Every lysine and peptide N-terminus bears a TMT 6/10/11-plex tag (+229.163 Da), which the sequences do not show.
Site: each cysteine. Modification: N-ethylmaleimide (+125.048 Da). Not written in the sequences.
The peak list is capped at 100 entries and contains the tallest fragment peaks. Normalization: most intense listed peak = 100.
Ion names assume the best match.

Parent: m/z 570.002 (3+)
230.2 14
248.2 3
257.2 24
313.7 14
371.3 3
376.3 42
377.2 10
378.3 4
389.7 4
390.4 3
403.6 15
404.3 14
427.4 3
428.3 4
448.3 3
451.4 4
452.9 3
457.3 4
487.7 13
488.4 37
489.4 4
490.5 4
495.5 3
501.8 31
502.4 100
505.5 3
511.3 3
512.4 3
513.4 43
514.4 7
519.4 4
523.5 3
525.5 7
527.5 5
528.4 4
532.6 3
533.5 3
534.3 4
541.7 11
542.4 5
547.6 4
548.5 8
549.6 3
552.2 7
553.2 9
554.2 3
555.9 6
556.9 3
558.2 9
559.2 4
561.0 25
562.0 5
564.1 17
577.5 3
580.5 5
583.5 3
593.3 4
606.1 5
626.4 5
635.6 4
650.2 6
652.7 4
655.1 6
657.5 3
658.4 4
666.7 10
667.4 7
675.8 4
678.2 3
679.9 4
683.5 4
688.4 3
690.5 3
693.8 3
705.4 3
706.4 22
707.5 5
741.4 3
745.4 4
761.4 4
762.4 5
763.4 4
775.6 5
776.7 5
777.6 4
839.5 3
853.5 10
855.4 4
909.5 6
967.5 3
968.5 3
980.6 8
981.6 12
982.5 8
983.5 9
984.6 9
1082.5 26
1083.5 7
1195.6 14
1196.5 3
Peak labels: {"y2++": 257.2, "y3++": 313.7, "y1": 376.3, "y1 iso1": 377.2, "y5++": 428.3, "y6++": 501.8, "y2": 513.4, "y2 iso1": 514.4, "b7++": 541.7, "y7++": 558.2, "p-H2O+++": 564.1, "b3": 593.3, "y3": 626.4, "b9++": 666.7, "b4-H2O": 688.4, "b4": 706.4, "b4 iso1": 707.5, "y4": 741.4, "b5": 853.5, "y5": 855.4, "b6": 967.5, "b7": 1082.5, "b7 iso1": 1083.5, "b8": 1195.6, "b8 iso1": 1196.5}
Shortlist:
1) LYSLFNDIHK: 99%
Formula: C75[13C]8H128N16[15N]2O20; Share of listed intensity explained: 39%; Backbone bonds with an ion: 7 of 9; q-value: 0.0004; Organism: Mus musculus; Measured neutral mass: 1706.984 Da

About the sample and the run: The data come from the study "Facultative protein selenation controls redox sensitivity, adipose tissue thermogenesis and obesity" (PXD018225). The sample analysed here came from Mus musculus. Digested with trypsin. Instrument: LTQ Orbitrap Velos, CID. Fragment tolerance: 0.5 m/z.